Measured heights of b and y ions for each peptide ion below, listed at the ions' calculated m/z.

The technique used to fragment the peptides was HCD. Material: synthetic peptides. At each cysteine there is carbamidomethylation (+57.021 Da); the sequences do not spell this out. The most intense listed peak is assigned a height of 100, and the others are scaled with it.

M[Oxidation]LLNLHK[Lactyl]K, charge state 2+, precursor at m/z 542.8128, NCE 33
147.113	14	y1
261.127	44	b2
299.190	1	y4^2
347.229	48	y2
356.211	1	y5^2
374.211	28	b3
412.753	13	y6^2
469.295	6	y7^2
469.760	1	b7^2
484.288	48	y3
488.254	5	b4
597.372	23	y4
601.338	7	b5
711.415	72	y5
738.397	4	b6
824.499	100	y6
937.583	19	y7
938.513	1	b7

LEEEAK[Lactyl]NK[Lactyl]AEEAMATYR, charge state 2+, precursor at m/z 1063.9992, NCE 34
175.119	49	y1
243.134	41	b2
338.182	21	y2
372.177	16	b3
439.230	26	y3
501.219	6	b4
510.267	29	y4
572.256	5	b5
641.308	28	y5
712.345	32	y6
772.372	6	b6
841.387	34	y7
970.430	54	y8
1041.467	100	y9
1086.531	8	b8
1241.583	37	y10
1355.626	77	y11
1555.742	33	y12
1626.779	19	y13

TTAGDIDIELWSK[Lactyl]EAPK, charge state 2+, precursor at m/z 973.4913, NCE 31
147.113	100	y1
203.103	40	b2
244.166	30	y2
315.203	18	y3
444.245	33	y4
446.188	18	b5
559.272	6	b6
731.393	18	y6
872.444	14	y15^2
917.473	28	y7
1030.557	40	y8
1159.599	43	y9
1272.683	8	y10
1302.621	3	b12
1387.710	23	y11
1500.794	3	y12
1615.821	9	y13
1702.817	7	b15
1799.870	1	b16

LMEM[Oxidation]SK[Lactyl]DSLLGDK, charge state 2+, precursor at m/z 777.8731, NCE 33
147.113	30	y1
245.132	48	b2
262.140	18	y2
319.161	100	y3
374.174	26	b3
432.245	62	y4
474.256	2	y8^2
517.772	4	y9^2
521.210	7	b4
545.329	17	y5
591.290	10	y10^2
632.361	47	y6
655.811	3	y11^2
721.331	5	y12^2
747.388	73	y7
923.385	2	b7
947.504	40	y8
1010.417	4	b8
1034.536	100	y9
1123.501	3	b9
1181.572	34	y10
1293.606	8	b11
1310.614	42	y11
1441.655	5	y12

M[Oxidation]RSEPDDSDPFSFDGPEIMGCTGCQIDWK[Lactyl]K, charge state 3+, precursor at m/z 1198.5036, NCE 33
147.113	22	y1
347.229	54	y2
520.218	42	b4
533.308	45	y3
573.722	8	b10^2
648.335	55	y4
690.772	9	b12^2
732.298	9	b6
761.419	13	y5
847.325	25	b7
889.478	14	y6
934.357	8	b8
1049.384	100	b9
1106.530	11	y8
1293.505	14	b11
1380.537	11	b12
1527.606	11	b13
1642.633	12	b14
1699.654	11	b15

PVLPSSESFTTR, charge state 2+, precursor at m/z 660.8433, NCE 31
175.119	7	y1
197.128	100	b2
276.167	2	y2
310.213	20	b3
377.214	3	y3
407.265	1	b4
414.198	1	y7^2
506.241	17	y9^2
524.283	1	y4
562.783	7	y10^2
611.315	5	y5
612.317	1	y11^2
740.357	2	y6
827.389	6	y7
914.421	13	y8
1011.474	75	y9
1124.558	19	y10
1223.627	3	y11

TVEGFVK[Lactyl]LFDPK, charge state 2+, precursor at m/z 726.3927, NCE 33
147.113	25	y1
201.123	21	b2
244.166	100	y2
330.166	15	b3
387.187	4	b4
410.234	2	y6^2
506.261	26	y4
534.256	6	b5
619.345	16	y5
626.335	3	y10^2
633.324	3	b6
819.461	57	y6
1251.662	6	y10